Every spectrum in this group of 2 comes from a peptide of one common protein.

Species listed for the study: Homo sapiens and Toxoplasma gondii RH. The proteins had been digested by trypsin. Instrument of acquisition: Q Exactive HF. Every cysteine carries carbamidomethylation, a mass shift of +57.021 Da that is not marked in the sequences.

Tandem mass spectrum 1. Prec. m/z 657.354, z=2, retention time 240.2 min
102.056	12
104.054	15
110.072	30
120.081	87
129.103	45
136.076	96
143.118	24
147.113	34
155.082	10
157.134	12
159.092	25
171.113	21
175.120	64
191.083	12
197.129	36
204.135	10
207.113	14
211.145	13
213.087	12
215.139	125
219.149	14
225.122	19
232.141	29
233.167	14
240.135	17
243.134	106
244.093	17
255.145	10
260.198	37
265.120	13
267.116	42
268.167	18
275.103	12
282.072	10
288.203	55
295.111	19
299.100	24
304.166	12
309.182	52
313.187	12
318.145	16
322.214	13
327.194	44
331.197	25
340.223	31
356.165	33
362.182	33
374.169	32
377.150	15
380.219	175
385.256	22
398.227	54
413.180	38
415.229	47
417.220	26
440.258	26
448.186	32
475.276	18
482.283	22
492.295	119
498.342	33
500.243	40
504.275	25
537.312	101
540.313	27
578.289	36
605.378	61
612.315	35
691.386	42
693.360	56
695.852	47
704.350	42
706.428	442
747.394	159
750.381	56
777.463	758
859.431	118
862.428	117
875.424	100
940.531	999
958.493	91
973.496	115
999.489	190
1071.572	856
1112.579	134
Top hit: ELMYATLIFGR [99%]
Peak annotations: y(8) 940.531, y(9) 1071.572, y(7) 777.463, y(6) 706.428, a(2) 215.139, y(4) 492.295, b(2) 243.134, imm(Y) 136.076, imm(F) 120.081, y(1) 175.120, y(5) 605.378, int(MY-CO) 267.116, y(3)-NH3 362.182, b(3)-H2O 356.165, y(2) 232.141, b(2)-H2O 225.122, int(MY) 295.111, imm(M) 104.054, a(1) 102.056

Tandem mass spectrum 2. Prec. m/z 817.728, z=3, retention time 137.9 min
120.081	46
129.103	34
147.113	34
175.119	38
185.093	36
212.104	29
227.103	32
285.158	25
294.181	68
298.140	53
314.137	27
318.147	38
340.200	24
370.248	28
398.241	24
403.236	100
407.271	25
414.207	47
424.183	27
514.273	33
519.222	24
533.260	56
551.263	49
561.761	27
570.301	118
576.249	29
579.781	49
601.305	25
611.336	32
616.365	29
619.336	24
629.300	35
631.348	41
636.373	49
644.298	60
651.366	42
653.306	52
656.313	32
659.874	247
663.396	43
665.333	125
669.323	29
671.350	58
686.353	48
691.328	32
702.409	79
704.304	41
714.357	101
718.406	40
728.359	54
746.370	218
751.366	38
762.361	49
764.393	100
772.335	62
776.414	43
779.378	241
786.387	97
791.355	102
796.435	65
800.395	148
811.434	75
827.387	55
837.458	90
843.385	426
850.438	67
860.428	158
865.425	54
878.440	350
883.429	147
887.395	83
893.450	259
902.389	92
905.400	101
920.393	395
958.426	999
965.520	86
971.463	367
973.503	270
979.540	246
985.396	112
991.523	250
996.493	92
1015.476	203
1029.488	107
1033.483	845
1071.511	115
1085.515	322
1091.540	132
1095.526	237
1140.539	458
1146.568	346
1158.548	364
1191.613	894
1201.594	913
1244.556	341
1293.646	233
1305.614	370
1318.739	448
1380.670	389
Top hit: RADVQTGDDISFLLEEERDDK [99%]
Peak annotations: b(9) 958.426, y(8) 1033.483, b(11)-H2O 1140.539, y(7) 920.393, y(11) 1380.670, b(12) 1305.614, b(11) 1158.548, y(9) 1146.568, b(19)(2+) 1095.526, y(10) 1293.646, y(8)-H2O 1015.476, b(5) 570.301, b(10) 1071.511, b(18)-NH3(2+) 1029.488, y(6) 791.355, y(7)-H2O 902.389, y(5)-H2O 644.298, b(6) 671.350, b(12)(2+) 653.306, b(11)(2+) 579.781, imm(F) 120.081, y(1) 147.113, y(1)-H2O 129.103

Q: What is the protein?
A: Transmembrane protein (BN1205_006990, B9QCF8, Toxoplasma gondii).

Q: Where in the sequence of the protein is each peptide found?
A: ELMYATLIFGR (81-91), RADVQTGDDISFLLEEERDDK (547-567).

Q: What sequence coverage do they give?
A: 6% (32 of 577 residues).